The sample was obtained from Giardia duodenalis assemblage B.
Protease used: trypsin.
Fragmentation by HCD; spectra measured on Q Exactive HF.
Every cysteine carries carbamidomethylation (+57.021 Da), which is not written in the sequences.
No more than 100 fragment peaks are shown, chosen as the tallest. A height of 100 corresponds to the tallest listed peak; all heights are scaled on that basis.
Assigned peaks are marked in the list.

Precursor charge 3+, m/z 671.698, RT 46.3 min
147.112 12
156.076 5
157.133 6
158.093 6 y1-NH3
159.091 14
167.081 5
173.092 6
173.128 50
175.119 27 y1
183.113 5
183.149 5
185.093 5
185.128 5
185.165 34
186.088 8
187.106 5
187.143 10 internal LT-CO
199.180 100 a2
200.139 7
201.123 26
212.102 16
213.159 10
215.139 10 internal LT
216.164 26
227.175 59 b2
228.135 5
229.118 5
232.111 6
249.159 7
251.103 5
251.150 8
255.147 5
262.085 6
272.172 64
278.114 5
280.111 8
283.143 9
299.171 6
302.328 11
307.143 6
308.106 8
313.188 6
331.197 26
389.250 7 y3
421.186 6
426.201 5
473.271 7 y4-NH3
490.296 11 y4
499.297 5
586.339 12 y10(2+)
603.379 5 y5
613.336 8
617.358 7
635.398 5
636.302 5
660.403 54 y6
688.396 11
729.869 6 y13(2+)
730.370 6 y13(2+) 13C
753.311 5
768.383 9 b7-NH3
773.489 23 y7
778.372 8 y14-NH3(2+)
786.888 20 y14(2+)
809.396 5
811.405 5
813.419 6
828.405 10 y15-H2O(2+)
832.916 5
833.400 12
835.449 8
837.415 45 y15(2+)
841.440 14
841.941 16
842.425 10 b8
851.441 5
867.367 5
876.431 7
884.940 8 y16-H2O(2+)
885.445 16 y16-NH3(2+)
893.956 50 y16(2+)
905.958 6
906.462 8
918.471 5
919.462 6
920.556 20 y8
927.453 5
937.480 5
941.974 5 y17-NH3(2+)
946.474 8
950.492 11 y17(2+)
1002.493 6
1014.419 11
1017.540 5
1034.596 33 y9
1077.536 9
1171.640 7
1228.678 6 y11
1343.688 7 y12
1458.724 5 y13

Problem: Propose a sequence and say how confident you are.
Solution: ILLTNDDGHNFIGLTTLR, almost certain, 99%

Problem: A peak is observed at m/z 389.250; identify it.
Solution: The signal at m/z 389.250 corresponds to y3, namely the last 3 residues (TLR), charge 1+.

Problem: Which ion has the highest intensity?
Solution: m/z 199.180 = a2; the first 2 residues (IL), charge 1+, minus CO.